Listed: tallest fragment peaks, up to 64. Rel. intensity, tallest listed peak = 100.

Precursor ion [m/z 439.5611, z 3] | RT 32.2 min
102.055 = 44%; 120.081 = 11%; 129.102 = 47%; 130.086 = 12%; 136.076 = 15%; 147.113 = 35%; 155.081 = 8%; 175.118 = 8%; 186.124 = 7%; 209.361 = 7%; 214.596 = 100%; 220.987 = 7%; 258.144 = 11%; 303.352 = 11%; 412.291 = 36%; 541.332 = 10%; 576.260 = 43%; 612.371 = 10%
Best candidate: KALVEAEGNEEK
ID confidence: 0.90
PTMs: none; Elemental formula: C55H93N15O22; Theoretical neutral mass: 1315.6620 Da; Precursor error: -0.4 ppm; Share of listed intensity explained: 59%; Backbone bonds with an ion: 5 of 11; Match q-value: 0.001; Order taken from the database: K1-V4, G8-E11
Labelled peaks:
147.113  y1
576.260  y5
412.291  b4
541.332  b5
612.371  b6
129.102  y1-18
130.086  y1-17
258.144  y2-18
102.055  immonium E

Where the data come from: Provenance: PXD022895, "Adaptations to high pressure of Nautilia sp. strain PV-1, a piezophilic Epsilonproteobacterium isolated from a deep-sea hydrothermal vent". Species of origin: Nautilia sp. PV-1. Sample details: strain: PV-1; material: cells; genome: NZ_CP026530. The proteins were cleaved with trypsin. The mass spectrometer was Q Exactive HF.